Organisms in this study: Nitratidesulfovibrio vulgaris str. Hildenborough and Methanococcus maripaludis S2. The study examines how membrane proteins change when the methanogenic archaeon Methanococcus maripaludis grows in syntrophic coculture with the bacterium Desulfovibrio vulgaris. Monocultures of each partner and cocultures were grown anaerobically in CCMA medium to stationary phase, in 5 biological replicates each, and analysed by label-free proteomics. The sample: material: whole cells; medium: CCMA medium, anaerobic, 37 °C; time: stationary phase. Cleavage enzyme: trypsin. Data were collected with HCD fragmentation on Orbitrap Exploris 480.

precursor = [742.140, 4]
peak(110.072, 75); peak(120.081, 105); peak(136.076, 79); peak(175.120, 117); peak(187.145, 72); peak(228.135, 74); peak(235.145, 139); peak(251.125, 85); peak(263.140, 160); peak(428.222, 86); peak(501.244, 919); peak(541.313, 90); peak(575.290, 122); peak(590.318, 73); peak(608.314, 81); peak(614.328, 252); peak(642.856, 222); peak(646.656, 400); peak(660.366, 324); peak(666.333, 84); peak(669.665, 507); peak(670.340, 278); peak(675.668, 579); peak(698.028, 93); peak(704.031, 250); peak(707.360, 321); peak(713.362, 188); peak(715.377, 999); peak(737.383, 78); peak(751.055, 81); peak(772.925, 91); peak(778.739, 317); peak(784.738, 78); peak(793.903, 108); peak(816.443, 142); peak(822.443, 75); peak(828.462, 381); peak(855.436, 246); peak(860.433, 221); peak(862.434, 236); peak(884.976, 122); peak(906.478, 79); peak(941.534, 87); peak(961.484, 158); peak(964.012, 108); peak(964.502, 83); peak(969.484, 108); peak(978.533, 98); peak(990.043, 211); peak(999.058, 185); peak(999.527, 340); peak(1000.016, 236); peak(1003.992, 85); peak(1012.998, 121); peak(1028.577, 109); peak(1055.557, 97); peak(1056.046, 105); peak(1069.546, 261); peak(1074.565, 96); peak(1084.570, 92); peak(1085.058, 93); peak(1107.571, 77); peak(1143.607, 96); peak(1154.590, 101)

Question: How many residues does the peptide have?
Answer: 26 residues in total.

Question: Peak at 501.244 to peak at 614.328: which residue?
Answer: The distance between the peaks is 113.084, which fits the residue mass of leucine or isoleucine (L/I), 113.084.

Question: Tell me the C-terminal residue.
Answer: Arginine (R).

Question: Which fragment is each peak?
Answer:
175.120,y1 +R
501.244,y4 +PND
251.125,y4++
614.328,y5 +I
715.377,y6 +T
828.462,y7 +I
1028.577,y9 +SL
1143.607,y10 +D
906.478,y15++
1056.046,y18++ +IAD
1084.570,y19++ +G
541.313,b5
855.436,b8 +EQG
428.222,b8++
1154.590,b11 +IAD
793.903,b14++ +FRE
862.434,b15++ +H
575.290,b15+++
608.314,b16+++ +V
969.484,b17++ +D
646.656,b17+++
1012.998,b18++ +S
675.668,b18+++
1069.546,b19++ +L
713.362,b19+++
751.055,b20+++ +I
784.738,b21+++ +T
1003.992,b18-H2O++
110.072,imm H
120.081,imm F

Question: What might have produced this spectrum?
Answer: RLEAAEQGIADFREHVDSLITIPNDR
Confidence: 0.99